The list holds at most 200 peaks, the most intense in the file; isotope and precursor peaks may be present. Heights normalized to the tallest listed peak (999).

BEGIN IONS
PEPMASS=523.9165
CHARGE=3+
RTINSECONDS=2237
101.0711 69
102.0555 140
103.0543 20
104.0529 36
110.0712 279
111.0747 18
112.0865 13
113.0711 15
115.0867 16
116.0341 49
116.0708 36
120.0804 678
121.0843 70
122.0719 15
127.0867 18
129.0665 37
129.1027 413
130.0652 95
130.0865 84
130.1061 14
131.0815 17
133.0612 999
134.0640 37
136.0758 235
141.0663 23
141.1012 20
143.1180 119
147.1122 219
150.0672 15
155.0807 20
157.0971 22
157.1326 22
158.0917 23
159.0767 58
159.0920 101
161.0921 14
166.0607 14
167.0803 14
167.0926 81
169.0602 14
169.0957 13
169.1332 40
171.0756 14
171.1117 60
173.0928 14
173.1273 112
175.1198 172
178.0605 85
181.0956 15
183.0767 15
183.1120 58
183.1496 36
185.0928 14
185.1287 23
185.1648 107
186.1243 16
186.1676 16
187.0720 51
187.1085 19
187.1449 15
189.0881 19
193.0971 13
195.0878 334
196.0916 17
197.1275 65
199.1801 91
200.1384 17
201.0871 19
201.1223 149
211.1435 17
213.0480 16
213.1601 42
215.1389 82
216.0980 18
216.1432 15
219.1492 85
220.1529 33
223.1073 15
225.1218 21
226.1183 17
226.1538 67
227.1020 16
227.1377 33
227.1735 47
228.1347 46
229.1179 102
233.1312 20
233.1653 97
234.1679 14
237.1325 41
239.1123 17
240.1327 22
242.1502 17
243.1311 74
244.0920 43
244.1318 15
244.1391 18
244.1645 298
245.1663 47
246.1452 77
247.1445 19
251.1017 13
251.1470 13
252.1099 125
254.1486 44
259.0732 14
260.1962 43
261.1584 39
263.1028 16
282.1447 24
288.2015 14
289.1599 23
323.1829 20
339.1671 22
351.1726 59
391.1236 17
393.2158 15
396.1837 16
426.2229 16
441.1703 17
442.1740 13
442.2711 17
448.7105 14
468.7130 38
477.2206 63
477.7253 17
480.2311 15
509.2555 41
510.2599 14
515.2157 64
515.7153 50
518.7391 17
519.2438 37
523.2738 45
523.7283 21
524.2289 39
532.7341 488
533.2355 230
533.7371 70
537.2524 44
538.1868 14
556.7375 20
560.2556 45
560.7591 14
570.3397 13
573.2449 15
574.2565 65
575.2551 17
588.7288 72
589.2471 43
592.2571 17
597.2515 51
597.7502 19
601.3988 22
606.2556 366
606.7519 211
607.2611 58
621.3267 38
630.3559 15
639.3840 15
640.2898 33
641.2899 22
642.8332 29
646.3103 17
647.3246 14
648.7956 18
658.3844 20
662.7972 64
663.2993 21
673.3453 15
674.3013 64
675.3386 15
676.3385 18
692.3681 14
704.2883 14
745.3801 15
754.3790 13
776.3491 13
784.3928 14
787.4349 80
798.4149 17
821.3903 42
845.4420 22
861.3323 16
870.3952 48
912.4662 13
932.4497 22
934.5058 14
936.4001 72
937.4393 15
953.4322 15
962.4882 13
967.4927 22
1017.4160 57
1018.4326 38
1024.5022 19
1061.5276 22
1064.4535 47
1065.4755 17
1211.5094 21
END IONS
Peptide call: GHGVWHFDQM[Oxidation]LLN
Match confidence: 0.99
Modified residues: oxidation on M10
Theoretical neutral mass: 1568.7194 Da
Intensity explained: 50%
Cleavages seen: 10 of 12
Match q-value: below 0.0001
Observed mass: 1568.728 Da
Residues whose order the peaks leave open: G1-H2, H6-F7
Peak assignments:
  101.0711 imm. Q
  104.0529 imm. M
  110.0712 imm. H
  111.0747 imm. H+i
  116.0341 y1-NH3
  120.0804 imm. F
  121.0843 imm. F+i
  129.1027 internal-GV-CO
  130.1061 internal-GV-CO+i
  133.0612 y1
  134.0640 y1+i
  157.0971 internal-GV
  159.0920 imm. W
  167.0926 a2
  195.0878 b2
  196.0916 b2+i
  199.1801 internal-LL-CO
  216.0980 internal-DQ-CO
  227.1735 internal-LL
  228.1347 y2-H2O
  229.1179 y2-NH3
  244.0920 internal-DQ
  246.1452 y2
  252.1099 b3
  263.1028 internal-FD
  323.1829 a4
  351.1726 b4
  468.7130 b8²⁺
  519.2438 b5-H2O
  532.7341 b9²⁺
  533.2355 b9²⁺+i
  533.7371 b9²⁺+2i
  537.2524 b5
  597.2515 b10-H2O²⁺
  597.7502 b10-H2O²⁺+i
  606.2556 b10²⁺
  606.7519 b10²⁺+i
  662.7972 b11²⁺
  663.2993 b11²⁺+i
  821.3903 b7
  936.4001 b8
  1064.4535 b9
  1211.5094 b10

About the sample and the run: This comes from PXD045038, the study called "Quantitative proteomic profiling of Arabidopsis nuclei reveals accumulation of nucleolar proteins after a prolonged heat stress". In terms of species, the sample is from Arabidopsis thaliana. Digestion enzyme: trypsin. Data acquired on Q Exactive Plus.